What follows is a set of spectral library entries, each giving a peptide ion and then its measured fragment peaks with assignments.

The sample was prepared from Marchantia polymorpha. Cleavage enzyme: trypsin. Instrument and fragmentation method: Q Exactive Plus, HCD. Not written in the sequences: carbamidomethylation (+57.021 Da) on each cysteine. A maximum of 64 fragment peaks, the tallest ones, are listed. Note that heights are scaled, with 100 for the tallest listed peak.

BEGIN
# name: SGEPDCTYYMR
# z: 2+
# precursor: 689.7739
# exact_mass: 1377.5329
Mass | relative abundance | annotation
----- | ----- | -----
101.071 | 8 | 
102.055 | 26 | immonium E
108.997 | 5 | 
110.071 | 5 | 
117.066 | 11 | a2
118.322 | 5 | 
118.416 | 5 | 
120.081 | 7 | 
129.102 | 17 | 
130.050 | 5 | 
130.086 | 7 | 
136.076 | 6 | immonium Y
141.102 | 5 | 
141.160 | 5 | 
143.118 | 9 | 
145.061 | 30 | b2
147.113 | 11 | 
170.482 | 5 | 
175.119 | 28 | y1
185.092 | 11 | int. PD-28
187.072 | 9 | int. GE
202.088 | 5 | 
213.087 | 15 | int. PD
215.138 | 5 | 
228.134 | 6 | 
232.141 | 6 | 
243.134 | 5 | 
248.159 | 5 | 
258.146 | 9 | 
266.121 | 6 | 
266.976 | 5 | 
268.129 | 10 | 
268.538 | 5 | 
274.102 | 12 | b3
276.156 | 8 | 
300.156 | 12 | 
306.160 | 7 | y2
307.142 | 7 | 
330.164 | 5 | 
350.164 | 5 | 
373.119 | 5 | int. PDC
387.228 | 6 | 
390.242 | 5 | 
408.556 | 5 | 
414.246 | 6 | 
431.190 | 11 | 
469.222 | 16 | y3
473.820 | 6 | 
502.324 | 7 | 
503.326 | 18 | 
517.318 | 6 | 
553.224 | 100 | y8^2
619.239 | 5 | 
632.291 | 22 | y4
645.380 | 7 | 
671.354 | 22 | 
672.333 | 21 | 
733.330 | 18 | y5
860.444 | 9 | 
893.361 | 46 | y6
1008.388 | 40 | y7
1067.502 | 6 | 
1088.414 | 6 | y8-17
1105.442 | 69 | y8
END
Estimated confidence: 0.99

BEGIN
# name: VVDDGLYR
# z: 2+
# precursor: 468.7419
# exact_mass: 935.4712
Mass | relative abundance | annotation
----- | ----- | -----
100.076 | 2 | 
101.071 | 3 | 
102.055 | 4 | 
104.053 | 2 | 
112.087 | 2 | immonium R-17
116.071 | 2 | 
120.081 | 8 | 
126.055 | 3 | 
129.102 | 12 | 
130.086 | 5 | 
131.081 | 2 | 
136.075 | 11 | immonium Y
141.065 | 3 | 
141.101 | 2 | 
143.118 | 25 | int. GL-28
147.113 | 6 | 
158.092 | 3 | y1-17
159.076 | 3 | 
159.112 | 2 | 
171.112 | 7 | int. GL
171.149 | 81 | a2
173.128 | 4 | 
175.118 | 23 | y1
182.128 | 2 | 
183.112 | 3 | 
183.149 | 4 | 
185.092 | 2 | 
187.107 | 2 | int. VD-28
197.128 | 2 | 
199.144 | 21 | b2
201.123 | 4 | 
207.112 | 2 | 
215.102 | 2 | int. VD
226.154 | 2 | 
235.107 | 2 | 
244.165 | 3 | 
261.156 | 2 | 
288.081 | 3 | int. DDG
288.201 | 6 | 
314.170 | 2 | b3
321.155 | 8 | y2-17
338.181 | 4 | y2
385.255 | 5 | 
401.166 | 3 | int. DDGL
413.694 | 2 | 
459.201 | 5 | 
500.773 | 2 | 
508.287 | 32 | y4
514.302 | 3 | 
540.289 | 2 | 
549.299 | 6 | 
585.333 | 4 | 
597.826 | 21 | 
623.314 | 22 | y5
646.355 | 2 | 
659.327 | 2 | 
684.160 | 2 | 
691.358 | 2 | 
720.324 | 4 | y6-18
721.313 | 4 | y6-17
738.340 | 100 | y6
757.418 | 2 | 
837.408 | 21 | y7
872.437 | 3 | 
END
Estimated confidence: 0.99